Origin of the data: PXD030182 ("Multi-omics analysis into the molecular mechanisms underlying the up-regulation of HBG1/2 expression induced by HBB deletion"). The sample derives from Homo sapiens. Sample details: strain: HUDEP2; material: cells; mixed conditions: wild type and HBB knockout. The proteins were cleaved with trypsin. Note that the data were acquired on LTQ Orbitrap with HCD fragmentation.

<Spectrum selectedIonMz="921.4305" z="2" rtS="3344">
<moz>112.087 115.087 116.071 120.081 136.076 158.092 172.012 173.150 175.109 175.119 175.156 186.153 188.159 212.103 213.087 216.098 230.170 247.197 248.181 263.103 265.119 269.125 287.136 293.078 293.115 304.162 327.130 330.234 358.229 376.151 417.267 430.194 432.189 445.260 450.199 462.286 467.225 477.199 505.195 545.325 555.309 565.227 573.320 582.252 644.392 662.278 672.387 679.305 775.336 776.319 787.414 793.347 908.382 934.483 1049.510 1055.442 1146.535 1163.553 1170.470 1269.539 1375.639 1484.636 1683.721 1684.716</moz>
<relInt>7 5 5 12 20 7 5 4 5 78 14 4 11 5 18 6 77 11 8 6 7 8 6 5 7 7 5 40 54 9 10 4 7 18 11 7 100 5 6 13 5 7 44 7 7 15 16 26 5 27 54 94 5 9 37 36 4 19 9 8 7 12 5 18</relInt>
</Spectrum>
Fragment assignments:
ion	m/z
R-NH3 immonium	112.09
F immonium	120.08
Y immonium	136.08
y1-NH3+	158.09
y1+	175.12
internal NP	212.10
internal PD	213.09
internal SQ	216.10
intact tag	230.17
internal DF	263.10
internal YE-CO	265.12
y2-NH3+	287.14
internal YE	293.12
y2+	304.16
internal DNP	327.13
a1+	330.23
b1+	358.23
internal PDY	376.15
a2+	417.27
internal SQVD	430.19
b2+	445.26
y3-NH3+	450.20
y3+	467.23
internal VDFD	477.20
internal PDYE	505.20
a3+	545.33
b3-H2O+	555.31
y4-NH3+	565.23
b3+	573.32
y4+	582.25
a4+	644.39
y5-NH3+	662.28
b4+	672.39
y5+	679.31
y6-H2O+	775.34
y6-NH3+	776.32
b5+	787.41
y6+	793.35
y7+	908.38
b6+	934.48
b7+	1049.51
y8+	1055.44
b8-NH3+	1146.54
b8+	1163.55
y9+	1170.47
y10+	1269.54
b10+	1375.64
y12+	1484.64
Best match: (+229.16)-QSQVDFDNPDYER
Probability: 0.99
Close rivals: -
Elemental formula: C76[13C]4H117N20[15N]O29; Monoisotopic mass: 1840.8431 Da; Bond coverage: 12 of 12; Protein: Hypoxia-inducible factor 1-alpha inhibitor (HIF1AN, Q9NWT6); Location: 239-251; Species: Homo sapiens; Residues the ladder does not order: none